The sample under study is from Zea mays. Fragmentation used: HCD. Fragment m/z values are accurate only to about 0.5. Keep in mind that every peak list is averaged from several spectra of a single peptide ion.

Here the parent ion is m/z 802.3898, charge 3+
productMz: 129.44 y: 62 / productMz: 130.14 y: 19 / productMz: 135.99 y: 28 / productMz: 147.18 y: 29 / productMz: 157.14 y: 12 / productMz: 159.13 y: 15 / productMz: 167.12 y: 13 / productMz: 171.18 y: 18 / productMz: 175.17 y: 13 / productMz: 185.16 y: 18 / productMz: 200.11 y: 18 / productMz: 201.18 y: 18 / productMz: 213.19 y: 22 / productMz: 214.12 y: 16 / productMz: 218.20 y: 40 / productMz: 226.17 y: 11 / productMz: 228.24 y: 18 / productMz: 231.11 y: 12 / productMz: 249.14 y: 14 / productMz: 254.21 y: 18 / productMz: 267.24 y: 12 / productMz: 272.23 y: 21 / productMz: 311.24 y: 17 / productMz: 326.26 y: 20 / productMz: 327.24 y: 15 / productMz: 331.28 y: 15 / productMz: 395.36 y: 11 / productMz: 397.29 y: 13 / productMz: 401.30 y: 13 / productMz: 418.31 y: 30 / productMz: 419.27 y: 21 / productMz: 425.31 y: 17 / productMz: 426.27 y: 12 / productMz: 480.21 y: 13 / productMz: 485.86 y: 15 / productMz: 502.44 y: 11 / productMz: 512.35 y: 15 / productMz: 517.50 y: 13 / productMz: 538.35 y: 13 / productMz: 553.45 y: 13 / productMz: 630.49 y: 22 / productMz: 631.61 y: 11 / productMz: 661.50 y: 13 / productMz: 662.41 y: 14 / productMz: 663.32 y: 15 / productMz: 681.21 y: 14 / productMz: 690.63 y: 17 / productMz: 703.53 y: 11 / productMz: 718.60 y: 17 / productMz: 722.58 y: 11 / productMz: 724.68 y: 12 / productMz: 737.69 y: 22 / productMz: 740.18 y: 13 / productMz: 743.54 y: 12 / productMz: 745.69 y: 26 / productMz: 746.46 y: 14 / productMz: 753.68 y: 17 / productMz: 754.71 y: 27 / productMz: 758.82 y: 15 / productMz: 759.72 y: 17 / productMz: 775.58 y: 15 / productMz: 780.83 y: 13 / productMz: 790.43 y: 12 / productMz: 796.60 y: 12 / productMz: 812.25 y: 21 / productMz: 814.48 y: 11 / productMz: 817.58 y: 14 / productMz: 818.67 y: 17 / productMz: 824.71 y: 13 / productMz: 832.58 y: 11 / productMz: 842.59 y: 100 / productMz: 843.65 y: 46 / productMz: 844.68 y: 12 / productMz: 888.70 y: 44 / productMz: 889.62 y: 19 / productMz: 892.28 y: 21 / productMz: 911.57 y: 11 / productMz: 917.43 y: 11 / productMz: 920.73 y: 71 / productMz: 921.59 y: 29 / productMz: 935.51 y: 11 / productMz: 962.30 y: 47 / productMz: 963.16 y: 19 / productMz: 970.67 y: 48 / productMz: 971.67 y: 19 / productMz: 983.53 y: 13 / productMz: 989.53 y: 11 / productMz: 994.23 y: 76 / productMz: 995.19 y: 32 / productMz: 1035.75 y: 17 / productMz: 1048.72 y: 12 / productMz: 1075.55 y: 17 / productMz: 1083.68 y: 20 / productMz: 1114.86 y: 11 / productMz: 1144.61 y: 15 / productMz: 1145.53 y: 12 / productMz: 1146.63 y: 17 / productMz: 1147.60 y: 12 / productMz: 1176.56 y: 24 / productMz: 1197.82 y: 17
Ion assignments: 130.14 (y1-17) | 147.18 (y1) | 171.18 (b2) | 218.20 (y2) | 254.21 (b3-18) | 272.23 (b3) | 331.28 (y3) | 401.30 (y4-17 or b4-18) | 418.31 (y4) | 517.50 (y5) | 538.35 (a5) | 630.49 (y6) | 631.61 (y6 isotope) | 681.21 (y12(2+)) | 718.60 (b12(2+)) | 754.71 (y13(2+)) | 812.25 (y14(2+)) | 842.59 (y8) | 843.65 (y8 isotope) | 888.70 (b15(2+)) | 892.28 (y15(2+)) | 920.73 (y16(2+)) | 970.67 (y9) | 971.67 (y9 isotope) | 994.23 (y17(2+)) | 1083.68 (y10) | 1146.63 (y20(2+)) | 1197.82 (y11)
Leading candidate: LGTM(+15.99)FGC(+57.02)DM(+15.99)YNIKPDLVSIAK
P(correct): 99%
Elemental formula: C105H169N25O33S3; Theoretical neutral mass: 2404.1477 Da; Explained intensity: 41%; Bonds covered: 19 of 20